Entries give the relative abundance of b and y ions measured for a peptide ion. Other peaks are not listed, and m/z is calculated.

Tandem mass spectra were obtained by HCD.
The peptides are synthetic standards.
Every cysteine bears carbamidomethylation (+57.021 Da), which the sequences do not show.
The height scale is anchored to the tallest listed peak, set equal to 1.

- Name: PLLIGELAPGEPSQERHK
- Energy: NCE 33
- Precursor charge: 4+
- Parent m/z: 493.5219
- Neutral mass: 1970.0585
# mass/charge  INTENSITY  Annotation
147.113  0.04  y1
211.144  0.14  b2
284.172  0.02  y2
324.228  0.23  b3
388.863  0.32  y10^3
392.707  0.02  y6^2
437.312  0.10  b4
440.273  0.05  y3
441.233  0.32  y7^2
494.334  0.06  b5
505.754  0.04  y8^2
534.265  0.22  y9^2
569.315  0.03  y4
582.791  1.00  y10^2
618.310  0.08  y11^2
623.376  0.59  b6
697.374  0.04  y5
736.460  0.19  b7
784.406  0.06  y6
807.497  0.01  b8
881.459  0.46  y7
1010.501  0.02  y8
1067.523  0.08  y9
$$$$

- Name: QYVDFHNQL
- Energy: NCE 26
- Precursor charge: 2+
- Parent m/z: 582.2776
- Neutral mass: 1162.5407
# mass/charge  INTENSITY  Annotation
132.102  0.13  y1
260.160  0.07  y2
292.129  0.28  b2
387.182  0.03  y6^2
391.198  0.10  b3
436.717  0.12  y7^2
452.701  0.08  b7^2
511.262  0.23  y4
516.730  0.14  b8^2
658.331  0.50  y5
773.358  1.00  y6
872.426  0.91  y7
904.395  0.14  b7
1035.489  0.16  y8
$$$$

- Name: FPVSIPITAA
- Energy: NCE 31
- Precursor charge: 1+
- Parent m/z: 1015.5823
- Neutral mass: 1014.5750
# mass/charge  INTENSITY  Annotation
161.092  0.03  y2
245.128  0.42  b2
262.140  0.33  y3
344.197  0.35  b3
375.224  0.04  y4
431.229  0.70  b4
472.277  1.00  y5
544.313  0.27  b5
585.361  0.06  y6
641.366  0.05  b6
754.450  0.03  b7
855.497  0.01  b8
$$$$

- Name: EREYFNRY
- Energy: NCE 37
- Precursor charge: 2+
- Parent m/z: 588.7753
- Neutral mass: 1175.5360
# mass/charge  INTENSITY  Annotation
182.081  0.14  y1
286.151  0.30  b2
338.182  0.11  y2
415.194  0.23  b3
452.225  0.30  y3
498.238  0.99  b7^2
524.254  0.67  y7^2
578.257  0.49  b4
599.294  1.00  y4
725.325  0.40  b5
762.357  0.57  y5
839.368  0.38  b6
891.400  0.61  y6
$$$$

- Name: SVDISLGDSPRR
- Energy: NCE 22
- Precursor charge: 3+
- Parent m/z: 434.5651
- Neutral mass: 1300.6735
# mass/charge  INTENSITY  Annotation
187.108  0.11  b2
258.156  0.03  y4^2
302.135  0.05  b3
344.180  0.01  y6^2
400.722  0.02  y7^2
444.238  0.15  y8^2
500.780  0.14  y9^2
515.305  0.03  y4
558.294  1.00  y10^2
607.828  0.01  y11^2
$$$$

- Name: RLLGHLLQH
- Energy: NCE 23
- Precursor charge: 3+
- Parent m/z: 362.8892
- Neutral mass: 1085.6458
# mass/charge  INTENSITY  Annotation
156.077  0.92  y1
255.655  0.08  y4^2
270.192  0.04  b2
284.135  0.10  y2
289.182  1.00  b5^2
324.185  0.20  y5^2
345.724  0.51  b6^2
352.696  0.03  y6^2
383.277  0.04  b3
397.219  0.44  y3
402.266  0.27  b7^2
440.298  0.76  b4
466.295  0.44  b8^2
510.303  0.64  y4
577.357  0.68  b5
647.362  0.02  y5
690.441  0.06  b6
704.384  0.02  y6
803.525  0.11  b7
817.468  0.02  y7
$$$$

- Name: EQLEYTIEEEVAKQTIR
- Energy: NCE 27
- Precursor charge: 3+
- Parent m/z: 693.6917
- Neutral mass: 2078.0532
# mass/charge  INTENSITY  Annotation
175.119  0.03  y1
258.108  0.21  b2
371.193  0.04  b3
389.251  0.03  y3
472.780  0.01  y8^2
500.235  0.01  b4
517.309  0.07  y4
537.301  0.05  y9^2
601.822  0.20  y10^2
645.404  0.05  y5
658.364  0.26  y11^2
708.888  0.70  y12^2
716.441  0.09  y6
790.420  1.00  y13^2
815.510  0.05  y7
854.941  0.60  y14^2
911.483  0.62  y15^2
944.552  0.05  y8
1073.595  0.05  y9
1202.638  0.09  y10
1315.722  0.02  y11
$$$$

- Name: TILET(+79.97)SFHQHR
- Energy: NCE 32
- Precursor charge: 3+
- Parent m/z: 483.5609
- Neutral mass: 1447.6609
# mass/charge  INTENSITY  Annotation
175.119  0.83  y1
215.139  1.00  b2
289.151  0.15  y4^2
312.178  0.45  y2
406.202  0.28  y6^2
440.236  0.64  y3
577.295  0.62  y4
617.772  0.40  y9^2
724.364  0.38  y5
811.396  0.42  y6
$$$$